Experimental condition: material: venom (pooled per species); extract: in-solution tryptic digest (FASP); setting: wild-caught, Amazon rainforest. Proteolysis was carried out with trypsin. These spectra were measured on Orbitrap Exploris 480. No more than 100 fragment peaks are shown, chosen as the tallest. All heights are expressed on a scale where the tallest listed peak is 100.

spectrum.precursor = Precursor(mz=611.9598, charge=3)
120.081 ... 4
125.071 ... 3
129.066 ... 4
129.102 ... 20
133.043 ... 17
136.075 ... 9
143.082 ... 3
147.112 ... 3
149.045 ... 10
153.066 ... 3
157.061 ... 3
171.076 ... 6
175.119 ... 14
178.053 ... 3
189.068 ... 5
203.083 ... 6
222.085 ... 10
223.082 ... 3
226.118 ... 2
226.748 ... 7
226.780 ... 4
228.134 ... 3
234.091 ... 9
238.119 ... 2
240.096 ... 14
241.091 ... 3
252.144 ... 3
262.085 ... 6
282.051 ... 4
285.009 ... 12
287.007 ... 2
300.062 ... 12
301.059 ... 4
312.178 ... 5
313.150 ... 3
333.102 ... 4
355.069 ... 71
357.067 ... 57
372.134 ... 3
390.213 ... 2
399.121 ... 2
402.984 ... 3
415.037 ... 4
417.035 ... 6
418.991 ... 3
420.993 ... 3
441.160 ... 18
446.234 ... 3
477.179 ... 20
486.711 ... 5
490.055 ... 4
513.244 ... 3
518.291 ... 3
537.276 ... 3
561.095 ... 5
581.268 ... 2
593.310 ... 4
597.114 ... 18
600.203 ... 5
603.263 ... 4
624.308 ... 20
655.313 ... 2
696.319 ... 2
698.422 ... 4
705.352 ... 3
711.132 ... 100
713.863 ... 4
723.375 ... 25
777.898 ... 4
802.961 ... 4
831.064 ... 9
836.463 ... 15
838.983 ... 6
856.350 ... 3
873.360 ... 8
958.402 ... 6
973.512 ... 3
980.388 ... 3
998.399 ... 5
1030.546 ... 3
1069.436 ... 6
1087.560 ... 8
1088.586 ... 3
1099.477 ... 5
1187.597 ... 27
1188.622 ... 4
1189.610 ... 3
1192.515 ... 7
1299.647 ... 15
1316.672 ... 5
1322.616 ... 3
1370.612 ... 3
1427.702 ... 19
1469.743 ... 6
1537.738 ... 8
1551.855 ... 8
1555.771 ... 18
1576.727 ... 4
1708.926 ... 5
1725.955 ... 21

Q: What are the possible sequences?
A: C[Carbamidomethyl]TQQQTGGHLVSFQSR (99%)

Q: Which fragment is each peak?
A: {"120.08": "imm F", "133.04": "a1", "175.12": "y1", "234.09": "a2", "262.09": "b2", "372.13": "b3-H2O", "390.21": "y3", "537.28": "y4", "624.31": "y5", "713.86": "y13-H2O(2+)", "723.38": "y6", "777.90": "y14-H2O(2+)", "836.46": "y7", "973.51": "y8", "980.39": "b9-H2O", "998.40": "b9", "1030.55": "y9", "1087.56": "y10", "1188.62": "y11", "1299.65": "y12-NH3", "1316.67": "y12", "1427.70": "y13-NH3", "1555.77": "y14-NH3"}

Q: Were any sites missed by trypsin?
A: None were missed.

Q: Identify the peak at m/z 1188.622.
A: The signal at m/z 1188.622 corresponds to y11, namely the last 11 residues (TGGHLVSFQSR), charge 1+.

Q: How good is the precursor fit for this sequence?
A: The deviation from the calculated m/z of 611.9602 is -0.7 ppm.